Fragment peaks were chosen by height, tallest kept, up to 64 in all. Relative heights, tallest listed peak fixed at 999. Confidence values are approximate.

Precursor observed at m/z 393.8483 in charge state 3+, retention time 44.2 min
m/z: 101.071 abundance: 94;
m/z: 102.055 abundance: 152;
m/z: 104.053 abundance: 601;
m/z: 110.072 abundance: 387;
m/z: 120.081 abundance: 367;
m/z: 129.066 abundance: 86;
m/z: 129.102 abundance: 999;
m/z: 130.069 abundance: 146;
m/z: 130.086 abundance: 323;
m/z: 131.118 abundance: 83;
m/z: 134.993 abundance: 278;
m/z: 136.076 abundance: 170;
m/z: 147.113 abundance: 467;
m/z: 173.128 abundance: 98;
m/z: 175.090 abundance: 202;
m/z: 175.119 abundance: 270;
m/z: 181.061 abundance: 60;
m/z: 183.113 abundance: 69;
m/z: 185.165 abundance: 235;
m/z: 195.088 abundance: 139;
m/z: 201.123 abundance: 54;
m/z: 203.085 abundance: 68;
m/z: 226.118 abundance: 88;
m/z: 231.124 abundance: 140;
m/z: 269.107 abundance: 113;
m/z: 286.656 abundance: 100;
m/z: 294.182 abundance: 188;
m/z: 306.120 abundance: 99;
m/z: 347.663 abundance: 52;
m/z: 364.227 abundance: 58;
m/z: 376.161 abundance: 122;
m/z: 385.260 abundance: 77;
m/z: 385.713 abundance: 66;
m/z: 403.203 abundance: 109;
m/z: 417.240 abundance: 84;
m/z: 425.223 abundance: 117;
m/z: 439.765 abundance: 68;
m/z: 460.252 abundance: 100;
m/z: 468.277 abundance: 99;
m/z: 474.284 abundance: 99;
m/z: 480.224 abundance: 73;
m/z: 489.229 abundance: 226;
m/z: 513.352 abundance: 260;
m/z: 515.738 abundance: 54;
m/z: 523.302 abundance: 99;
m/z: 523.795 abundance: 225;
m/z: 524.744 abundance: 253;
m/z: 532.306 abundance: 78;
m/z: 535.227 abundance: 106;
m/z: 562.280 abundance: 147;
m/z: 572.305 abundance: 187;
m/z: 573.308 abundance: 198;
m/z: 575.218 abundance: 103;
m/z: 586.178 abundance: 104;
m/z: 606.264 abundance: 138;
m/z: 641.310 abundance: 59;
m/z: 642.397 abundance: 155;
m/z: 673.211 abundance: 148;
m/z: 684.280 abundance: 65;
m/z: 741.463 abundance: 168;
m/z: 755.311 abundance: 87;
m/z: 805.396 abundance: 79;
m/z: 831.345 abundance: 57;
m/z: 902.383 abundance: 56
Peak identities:
y1 +K	147.113
y2 +F	294.182
y3 +M	425.223
y4 +H	562.280
y6 +DK	805.396
y6++	403.203
y8++ +GD	489.229
y9++ +A	524.744
b2 +MA	203.085
b7	755.311
y1-H2O	129.102
y1-NH3	130.086
y8-H2O++	480.224
y9-H2O++	515.738
a2	175.090
immonium M	104.053
immonium H	110.072
immonium F	120.081
Candidates: {"MAGDDKHMFK": "very strong"}
Mods: none
Molecular formula: C50H78N14O15S2
Mass error: +1.5 ppm
Share of listed intensity explained: 46%
Backbone bonds with an ion: 7 of 9
Organism: Homo sapiens
Residues the ladder does not order: G3-D4, D5-K6

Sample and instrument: The biological source of the sample is Homo sapiens. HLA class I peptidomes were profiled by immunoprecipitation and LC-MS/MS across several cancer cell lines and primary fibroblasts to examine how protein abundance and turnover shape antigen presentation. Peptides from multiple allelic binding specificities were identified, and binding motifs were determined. Fragmentation = HCD.